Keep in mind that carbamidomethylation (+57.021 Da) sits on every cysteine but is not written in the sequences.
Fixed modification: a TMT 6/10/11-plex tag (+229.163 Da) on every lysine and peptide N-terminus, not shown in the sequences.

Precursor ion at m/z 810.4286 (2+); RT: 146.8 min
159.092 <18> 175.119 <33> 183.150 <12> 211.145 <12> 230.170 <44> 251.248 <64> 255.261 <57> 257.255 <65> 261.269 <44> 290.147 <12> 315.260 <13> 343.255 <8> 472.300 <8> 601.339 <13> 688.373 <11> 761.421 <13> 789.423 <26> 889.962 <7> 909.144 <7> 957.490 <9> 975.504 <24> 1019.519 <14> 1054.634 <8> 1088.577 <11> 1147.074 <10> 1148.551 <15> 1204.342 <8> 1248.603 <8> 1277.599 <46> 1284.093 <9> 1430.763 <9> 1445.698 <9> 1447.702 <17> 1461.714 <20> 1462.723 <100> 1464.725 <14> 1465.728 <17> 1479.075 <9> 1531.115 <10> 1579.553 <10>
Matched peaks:
- y1 +R, 175.119
- y2 +D, 290.147
- y8, 1019.519
- y9 +E, 1148.551
- y10 +E, 1277.599
- b1 +I, 343.255
- b2 +E, 472.300
- b3 +E, 601.339
- b4 +S, 688.373
- b5 +T, 789.423
- b6 +W, 975.504
- b7 +I, 1088.577
- b6-18, 957.490
- a1, 315.260
- a5, 761.421
- Imm-W, 159.092
- cleaved tag, 230.170
Call: IEESTWIIEDR
Posterior probability: 99%
Modifications: only the fixed ones; Calculated monoisotopic mass: 1618.8405 Da; Precursor error: +1.3 ppm; Share of listed intensity explained: 37%; Backbone bonds with an ion: 9 of 10

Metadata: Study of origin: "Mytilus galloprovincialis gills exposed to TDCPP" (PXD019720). The material is from Mytilus galloprovincialis. The sample: run type: fraction series; material: gills; mixed conditions: control, solvent control (acetone) and TDCPP 10 µg/L at 7 and 28 days; extract: high pH reversed-phase peptide fraction; fraction: fraction 3. Proteolysis: trypsin. The experiment used LTQ Orbitrap Elite as its mass spectrometer.